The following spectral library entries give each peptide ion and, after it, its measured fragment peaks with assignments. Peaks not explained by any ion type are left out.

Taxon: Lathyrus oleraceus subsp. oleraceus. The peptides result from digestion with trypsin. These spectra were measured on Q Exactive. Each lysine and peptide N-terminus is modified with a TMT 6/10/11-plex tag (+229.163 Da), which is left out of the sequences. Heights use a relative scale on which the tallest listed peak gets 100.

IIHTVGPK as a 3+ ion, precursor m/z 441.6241
110.072|89 imm(H)
230.170|100 intact tag
237.168|8 y2 2+
315.258|14 a1
343.254|56 b1
347.726|10 b4 2+
352.196|4 IHT internal
359.248|4 y1-NH3
376.275|44 y1
425.261|5 y6-H2O 2+
428.343|4 a2
456.338|94 b2
473.327|28 y2
530.349|42 y3
565.402|5 a3
593.400|47 b3
629.420|8 y4
676.434|30 b4-H2O
694.445|6 b4
Probability correct: 0.99

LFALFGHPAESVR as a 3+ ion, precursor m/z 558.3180
110.072|86 imm(H)
120.081|45 imm(F)
175.119|31 y1
230.170|100 intact tag
257.159|5 y2-NH3
298.139|6 PAE internal
315.259|10 a1
343.254|29 b1
361.220|5 y3
385.171|4 PAES internal
490.322|27 b2
533.366|4 a3
561.299|8 y5
561.360|38 b3
658.354|34 y6
674.444|24 b4
821.508|7 b5
878.530|7 b6
Probability correct: 0.99

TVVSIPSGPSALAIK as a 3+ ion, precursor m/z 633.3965
155.081|3 GP internal
157.097|8 PS-CO internal
157.134|4 AL-CO internal
167.081|14 PS-H2O internal
185.092|8 PS internal
185.128|3 AL internal
224.103|23 PSG-H2O internal
230.170|23 intact tag
238.118|8 PSA-H2O internal
242.113|8 PSG internal
256.129|7 PSA internal
303.224|2 a1
313.151|2 GPSA internal
331.217|15 b1
376.275|54 y1
402.291|7 a2
412.277|2 b2-H2O
426.198|2 PSGPS internal
430.286|28 b2
489.360|54 y2
497.235|4 PSGPSA internal
501.361|5 a3
529.355|41 b3
560.397|62 y3
588.391|8 a4
598.376|53 b4-H2O
616.386|100 b4
673.480|27 y4
701.476|17 a5
711.460|37 b5-H2O
729.470|56 b5
744.517|9 y5
831.549|6 y6
913.555|9 b7
928.601|4 y7
952.565|3 b8-H2O
970.576|9 b8
1072.656|2 y9
Probability correct: 0.99

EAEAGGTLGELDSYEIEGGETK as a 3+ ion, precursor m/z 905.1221
136.076|37 imm(Y)
159.076|4 GT internal
171.113|5 LG internal
187.071|21 GE internal
197.129|9 TL-H2O internal
203.066|5 DS internal
215.139|9 TL internal
223.108|15 SY-CO internal
225.123|6 EL-H2O internal
229.118|4 LD internal
230.170|41 intact tag
243.134|6 EL internal
251.103|8 SY internal
293.113|13 YE internal
298.140|8 LDS-H2O internal
300.155|12 LGE internal
316.150|5 LDS internal
331.218|6 a1
359.213|16 b1
376.276|41 y1
415.179|4 GELD internal
430.250|11 b2
477.323|48 y2
531.297|8 a3
559.293|40 b3
602.334|5 a4
606.366|13 y3
630.330|31 b4
663.387|27 y4
687.351|23 b5
702.398|6 y5-H2O
720.409|82 y5
744.372|39 b6
817.426|20 a7
827.410|63 b7-H2O
831.441|13 y6-H2O
845.420|100 b7
849.451|50 y6
930.509|7 a8
940.492|37 b8-H2O
958.504|41 b8
962.534|25 y7
997.516|11 b9-H2O
1015.526|40 b9
1073.571|5 y8-H2O
1091.578|11 y8
1116.575|11 a10
1126.560|10 b10-H2O
1144.569|56 b10
1254.636|5 y9
1257.661|5 b11
1372.688|14 b12
1441.710|10 b13-H2O
1459.713|4 b13
Probability correct: 0.99

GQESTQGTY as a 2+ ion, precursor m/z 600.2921
136.076|33 imm(Y)
141.066|3 GT-H2O internal
159.076|12 GT internal
182.081|42 y1
186.087|5 QG internal
230.114|6 TQ internal
230.170|20 intact tag
259.197|4 a1
265.118|6 y2-H2O
283.129|11 y2
287.191|20 b1
322.139|18 y3-H2O
387.255|17 a2
398.224|4 b2-NH3
415.250|64 b2
516.298|37 a3
544.293|100 b3
603.330|24 a4
613.314|35 b4-H2O
631.325|66 b4
704.377|36 a5
714.362|35 b5-H2O
732.372|28 b5
832.436|15 a6
842.420|7 b6-H2O
860.430|18 b6
899.440|3 b7-H2O
917.452|11 b7
Probability correct: 0.99